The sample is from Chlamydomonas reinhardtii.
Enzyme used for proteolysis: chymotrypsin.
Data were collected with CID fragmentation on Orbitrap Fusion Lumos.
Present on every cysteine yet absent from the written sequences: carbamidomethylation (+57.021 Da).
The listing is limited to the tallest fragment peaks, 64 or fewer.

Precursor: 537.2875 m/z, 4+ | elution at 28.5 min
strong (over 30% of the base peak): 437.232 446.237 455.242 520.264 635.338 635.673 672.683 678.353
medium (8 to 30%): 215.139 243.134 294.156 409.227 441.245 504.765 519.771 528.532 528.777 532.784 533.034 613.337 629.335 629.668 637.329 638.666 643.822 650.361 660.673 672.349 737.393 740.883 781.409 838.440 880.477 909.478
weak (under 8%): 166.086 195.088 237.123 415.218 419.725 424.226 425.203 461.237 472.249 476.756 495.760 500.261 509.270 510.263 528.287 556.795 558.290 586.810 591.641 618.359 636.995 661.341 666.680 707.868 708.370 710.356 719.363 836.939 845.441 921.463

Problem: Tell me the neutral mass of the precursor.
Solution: M = (m/z − 1.00728) × 4 = 2145.121 Da.

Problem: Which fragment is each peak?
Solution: 618.359 (y(5)), 556.795 (y(9)(2+)), 613.337 (y(10)(2+) +I), 409.227 (y(10)(3+)), 509.270 (y(13)(3+) +GKD), 635.338 (y(16)(3+) +SKY), 476.756 (y(16)(4+)), 243.134 (b(2) +IE), 921.463 (b(8)), 461.237 (b(8)(2+)), 643.822 (b(11)(2+) +IHD), 707.868 (b(12)(2+) +K), 472.249 (b(12)(3+)), 510.263 (b(13)(3+) +N), 638.666 (b(16)(3+) +WAK), 672.349 (b(17)(3+) +T), 215.139 (a(2)), 532.784 (parent-H2O(4+)), 533.034 (parent-NH3(4+)), 500.261 (internal KNWA), 635.673 (y(16)(3+) isotope), 672.683 (b(17)(3+) isotope), 708.370 (b(12)(2+) isotope)

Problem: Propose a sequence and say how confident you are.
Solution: IESKYGKDIHDKNWAKTL
Match probability: 0.99
Competing matches: n/a